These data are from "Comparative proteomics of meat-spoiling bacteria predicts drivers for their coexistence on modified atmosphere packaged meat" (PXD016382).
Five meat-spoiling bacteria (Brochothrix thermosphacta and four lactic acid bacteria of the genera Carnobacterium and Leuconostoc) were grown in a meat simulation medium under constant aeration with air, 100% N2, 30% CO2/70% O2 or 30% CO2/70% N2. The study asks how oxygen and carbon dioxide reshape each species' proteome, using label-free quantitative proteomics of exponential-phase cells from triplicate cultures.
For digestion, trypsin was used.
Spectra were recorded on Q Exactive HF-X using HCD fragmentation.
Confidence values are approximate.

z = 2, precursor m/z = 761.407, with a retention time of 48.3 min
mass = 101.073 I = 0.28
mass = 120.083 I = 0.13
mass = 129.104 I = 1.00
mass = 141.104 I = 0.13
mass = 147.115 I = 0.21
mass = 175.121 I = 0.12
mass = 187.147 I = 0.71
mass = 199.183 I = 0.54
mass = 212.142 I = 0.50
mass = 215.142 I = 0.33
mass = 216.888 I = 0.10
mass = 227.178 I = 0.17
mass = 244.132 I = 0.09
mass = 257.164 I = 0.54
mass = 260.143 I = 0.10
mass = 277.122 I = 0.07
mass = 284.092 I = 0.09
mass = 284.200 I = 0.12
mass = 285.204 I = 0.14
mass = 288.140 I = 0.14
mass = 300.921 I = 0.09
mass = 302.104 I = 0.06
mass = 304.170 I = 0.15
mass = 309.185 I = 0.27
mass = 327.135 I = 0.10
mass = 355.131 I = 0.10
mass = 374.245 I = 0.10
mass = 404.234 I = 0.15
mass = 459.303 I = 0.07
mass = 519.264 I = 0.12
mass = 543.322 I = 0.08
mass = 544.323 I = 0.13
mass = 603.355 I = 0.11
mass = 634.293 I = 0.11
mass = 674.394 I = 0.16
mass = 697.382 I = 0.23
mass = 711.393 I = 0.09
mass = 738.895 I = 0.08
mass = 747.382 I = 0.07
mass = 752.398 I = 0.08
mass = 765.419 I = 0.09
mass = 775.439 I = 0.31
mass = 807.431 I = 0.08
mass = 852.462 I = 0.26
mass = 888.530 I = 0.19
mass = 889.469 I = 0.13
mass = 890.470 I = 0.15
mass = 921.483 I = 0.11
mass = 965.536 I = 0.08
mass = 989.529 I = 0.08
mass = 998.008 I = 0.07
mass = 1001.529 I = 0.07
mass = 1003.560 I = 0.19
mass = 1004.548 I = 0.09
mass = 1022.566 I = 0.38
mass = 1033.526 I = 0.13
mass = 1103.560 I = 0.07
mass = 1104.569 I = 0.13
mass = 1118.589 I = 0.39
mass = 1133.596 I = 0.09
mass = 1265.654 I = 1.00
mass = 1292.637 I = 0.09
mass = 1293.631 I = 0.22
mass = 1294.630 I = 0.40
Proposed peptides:
* [Carbamidomethyl]-AKFDDITASLVER, 85%
Formula: C66H108N18O23
Bonds covered: 10 of 12
Protein: Chaperone protein DnaK (dnaK, A0A1D2KP24)
Labelled peaks:
a1 101.073
immonium F 120.083
y1 175.121
b2 257.164
y2 304.170
b3 404.234
b4 519.264
y5 603.355
b5 634.293
y6 674.394
y12^2 697.382
b6 747.382
precursor-18^2 752.398
y7 775.439
y8 888.530
y9 1003.560
y10 1118.589
y11 1265.654